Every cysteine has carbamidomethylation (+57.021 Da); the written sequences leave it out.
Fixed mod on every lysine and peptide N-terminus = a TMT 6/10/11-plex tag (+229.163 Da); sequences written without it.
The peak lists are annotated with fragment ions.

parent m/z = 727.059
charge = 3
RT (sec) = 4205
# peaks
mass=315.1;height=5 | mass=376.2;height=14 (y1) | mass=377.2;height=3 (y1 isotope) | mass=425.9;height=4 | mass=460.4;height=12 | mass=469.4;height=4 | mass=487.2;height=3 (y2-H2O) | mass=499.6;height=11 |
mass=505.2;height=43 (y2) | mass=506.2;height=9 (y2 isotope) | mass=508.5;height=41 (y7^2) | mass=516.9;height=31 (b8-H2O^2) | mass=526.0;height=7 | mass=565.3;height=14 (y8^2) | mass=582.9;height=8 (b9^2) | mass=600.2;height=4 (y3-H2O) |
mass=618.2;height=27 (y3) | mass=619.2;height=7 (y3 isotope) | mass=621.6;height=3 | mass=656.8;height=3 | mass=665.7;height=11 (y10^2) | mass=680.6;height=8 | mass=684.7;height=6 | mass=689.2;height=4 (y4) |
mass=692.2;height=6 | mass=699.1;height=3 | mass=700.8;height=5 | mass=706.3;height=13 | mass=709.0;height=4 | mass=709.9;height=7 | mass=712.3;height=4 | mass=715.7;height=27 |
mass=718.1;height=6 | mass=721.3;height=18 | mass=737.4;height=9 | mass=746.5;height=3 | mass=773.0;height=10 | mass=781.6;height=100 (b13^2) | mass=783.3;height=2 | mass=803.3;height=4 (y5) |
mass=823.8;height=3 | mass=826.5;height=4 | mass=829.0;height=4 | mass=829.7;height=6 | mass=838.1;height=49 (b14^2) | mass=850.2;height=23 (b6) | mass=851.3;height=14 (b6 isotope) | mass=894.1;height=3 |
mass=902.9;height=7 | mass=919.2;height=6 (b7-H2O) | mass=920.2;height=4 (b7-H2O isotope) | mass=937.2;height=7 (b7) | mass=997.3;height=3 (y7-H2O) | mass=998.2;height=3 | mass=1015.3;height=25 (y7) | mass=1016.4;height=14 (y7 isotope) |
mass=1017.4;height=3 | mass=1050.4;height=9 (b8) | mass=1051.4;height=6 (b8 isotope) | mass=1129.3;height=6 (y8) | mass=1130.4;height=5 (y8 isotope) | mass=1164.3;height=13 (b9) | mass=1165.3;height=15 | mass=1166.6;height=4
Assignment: GTYDAISLNPDNAIEK (99%)
Mods: only the fixed ones
Calculated mass: 2178.1574 Da
Share of listed intensity explained: 69%
Bond coverage: 9 of 15
From protein: EEF1A lysine methyltransferase 2 (Eef1akmt2, Q9D853)
Residues the ladder does not order: G1-I6, P10-D11

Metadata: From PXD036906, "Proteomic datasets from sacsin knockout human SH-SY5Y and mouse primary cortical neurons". The sample under study is from Mus musculus. For digestion, trypsin was used. Fragmentation: CID. Expect fragment mass errors of up to 0.5 m/z.